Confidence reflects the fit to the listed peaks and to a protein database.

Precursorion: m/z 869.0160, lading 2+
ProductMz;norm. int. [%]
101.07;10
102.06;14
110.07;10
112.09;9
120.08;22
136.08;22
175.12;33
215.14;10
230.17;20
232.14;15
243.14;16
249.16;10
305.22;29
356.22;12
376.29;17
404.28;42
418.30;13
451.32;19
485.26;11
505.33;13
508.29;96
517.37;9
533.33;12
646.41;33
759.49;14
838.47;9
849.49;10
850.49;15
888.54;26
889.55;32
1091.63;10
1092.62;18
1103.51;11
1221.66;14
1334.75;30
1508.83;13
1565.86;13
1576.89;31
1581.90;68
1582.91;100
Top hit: [TMTpro]-VLELEILDLYGR
Conf.: 0.99
Formula: C74[13C]7H134N16[15N]2O23
Theoretical neutral mass: 1736.0045 Da
Precursor mass error: +7.5 ppm
Intensity explained: 44%
Bonds covered: 8 of 11
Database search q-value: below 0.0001
Protein match: Hamartin (Tsc1, Q9EP53)
Position in protein: 954-965
Stretches of unproven order: I6-D8, L9-Y10
What each peak is:
102.06  imm. E
112.09  imm. R-NH3
136.08  imm. Y
175.12  y1
232.14  y2
305.22  cleaved tag
356.22  int. LEL
376.29  a1
404.28  b1
485.26  int. LELE
508.29  y4
517.37  b2
646.41  b3
759.49  b4
849.49  y7
888.54  b5
1091.63  y9

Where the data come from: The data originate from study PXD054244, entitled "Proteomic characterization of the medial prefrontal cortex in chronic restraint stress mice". Sample species: Mus musculus. Medial prefrontal cortex lysed in SDS buffer with protease inhibitors, reduced with DTT, alkylated with iodoacetamide, acetone precipitated, digested, TMT labelled; LC-MS/MS on Orbitrap Fusion Lumos. Conditions of this sample: material: medial prefrontal cortex. Protein digestion was performed with trypsin. Spectra from Orbitrap Fusion Lumos.